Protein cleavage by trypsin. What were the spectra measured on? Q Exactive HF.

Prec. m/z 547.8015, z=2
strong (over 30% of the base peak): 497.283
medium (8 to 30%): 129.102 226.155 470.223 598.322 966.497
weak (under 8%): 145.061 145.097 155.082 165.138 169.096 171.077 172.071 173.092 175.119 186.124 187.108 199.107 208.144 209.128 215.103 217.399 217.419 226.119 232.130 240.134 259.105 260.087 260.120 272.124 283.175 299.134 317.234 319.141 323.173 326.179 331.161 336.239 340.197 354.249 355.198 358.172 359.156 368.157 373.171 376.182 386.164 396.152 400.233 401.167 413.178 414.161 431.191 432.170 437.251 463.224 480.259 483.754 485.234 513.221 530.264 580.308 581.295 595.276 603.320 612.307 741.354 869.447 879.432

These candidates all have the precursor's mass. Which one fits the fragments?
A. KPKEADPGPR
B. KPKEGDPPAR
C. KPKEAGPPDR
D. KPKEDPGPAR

The answer is D.

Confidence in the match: almost certain
Labelled peaks:
* 155.082 = int(PG)
* 169.096 = int(PA)
* 175.119 = y1
* 208.144 = b2-H2O
* 209.128 = b2-NH3
* 226.119 = int(GPA)
* 226.155 = b2
* 323.173 = int(PGPA)
* 326.179 = y3-NH3
* 336.239 = b3-H2O
* 354.249 = b3
* 355.198 = int(PKE)
* 373.171 = int(KED)
* 400.233 = y4
* 470.223 = int(PKED)
* 480.259 = y5-NH3
* 483.754 = y9^2+
* 497.283 = y5
* 580.308 = b5-H2O
* 581.295 = b5-NH3
* 595.276 = y6-NH3
* 598.322 = b5
* 612.307 = y6
* 741.354 = y7
* 869.447 = y8
* 966.497 = y9